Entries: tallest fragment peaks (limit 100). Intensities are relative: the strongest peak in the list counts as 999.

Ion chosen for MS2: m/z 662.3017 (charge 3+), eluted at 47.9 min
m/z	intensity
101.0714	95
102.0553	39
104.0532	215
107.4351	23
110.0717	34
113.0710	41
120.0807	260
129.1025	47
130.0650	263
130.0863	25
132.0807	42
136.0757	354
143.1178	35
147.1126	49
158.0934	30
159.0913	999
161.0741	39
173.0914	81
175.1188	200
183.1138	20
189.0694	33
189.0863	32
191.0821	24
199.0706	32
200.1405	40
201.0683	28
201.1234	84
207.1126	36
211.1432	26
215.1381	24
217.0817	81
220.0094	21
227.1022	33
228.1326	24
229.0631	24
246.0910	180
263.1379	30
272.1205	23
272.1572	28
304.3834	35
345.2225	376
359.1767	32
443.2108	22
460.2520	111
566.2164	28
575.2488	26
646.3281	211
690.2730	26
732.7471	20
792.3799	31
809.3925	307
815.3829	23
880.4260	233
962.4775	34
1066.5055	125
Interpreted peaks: 175.1188 [y1+ +R]; 345.2225 [y3+ +GI]; 460.2520 [y4+ +D]; 646.3281 [y5+ +W]; 809.3925 [y6+ +Y]; 880.4260 [y7+ +A]; 1066.5055 [y8+ +W]; 246.0910 [b2+ +MN]; 359.1767 [b3+ +I]; 575.2488 [b5+ +DT]; 690.2730 [b6+ +D]; 158.0934 [y1-NH3+]; 792.3799 [y6-NH3+]; 229.0631 [b2-NH3+]; 189.0863 [int DT-CO]; 199.0706 [int DT-H2O]; 200.1405 [int NI-CO]; 217.0817 [int DT]; 228.1326 [int NI]; 101.0714 [immonium Q]; 104.0532 [immonium M]; 136.0757 [immonium Y]; 159.0913 [immonium W]
Interpretation: MNIDTDTQWAYWDGIR
Est. probability: 99%
Theoretical neutral mass: 1983.8785 Da; Error: +2.4 ppm; Share of listed intensity explained: 71%; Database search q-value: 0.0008; Observed mass: 1983.883 Da

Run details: The sample analysed here came from Prorocentrum donghaiense. The sample: material: cells (field phytoplankton); setting: coastal sea, dinoflagellate bloom area; extract: tryptic peptides, high-pH reversed-phase fraction. The peptides result from digestion with trypsin. Instrument = Q Exactive HF; fragmentation = HCD.